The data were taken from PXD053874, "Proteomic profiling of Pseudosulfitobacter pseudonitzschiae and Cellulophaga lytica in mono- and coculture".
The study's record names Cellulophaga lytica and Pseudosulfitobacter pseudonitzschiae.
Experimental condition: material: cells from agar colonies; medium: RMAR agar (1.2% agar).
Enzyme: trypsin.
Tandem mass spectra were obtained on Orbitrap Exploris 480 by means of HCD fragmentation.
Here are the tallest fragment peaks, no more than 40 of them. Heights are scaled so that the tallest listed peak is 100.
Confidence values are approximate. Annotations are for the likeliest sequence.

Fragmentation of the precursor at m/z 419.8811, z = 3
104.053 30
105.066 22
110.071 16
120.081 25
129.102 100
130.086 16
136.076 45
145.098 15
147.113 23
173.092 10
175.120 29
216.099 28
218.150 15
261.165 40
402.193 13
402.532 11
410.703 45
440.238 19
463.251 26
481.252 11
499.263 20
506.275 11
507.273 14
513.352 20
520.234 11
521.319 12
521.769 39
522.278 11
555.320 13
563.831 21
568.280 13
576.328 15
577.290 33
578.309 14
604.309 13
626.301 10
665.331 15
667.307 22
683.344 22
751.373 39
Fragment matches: 120.081 Imm-F; 129.102 y1-H2O; 130.086 y1-NH3; 136.076 Imm-Y; 147.113 y1; 216.099 b2; 218.150 y2; 261.165 y4++; 440.238 y7++; 521.319 y4; 521.769 y8++; 577.290 y9-NH3++; 751.373 y6
Peptide candidates: {"SQYKDDFRAK": "99%"}
Chemical formula: C55H84N16O18
Calculated mass: 1256.6149 Da
Mass error: +5.2 ppm
Intensity explained: 48%
Backbone bonds with an ion: 6 of 9
Species: Cellulophaga lytica
Neutral mass: 1256.621 Da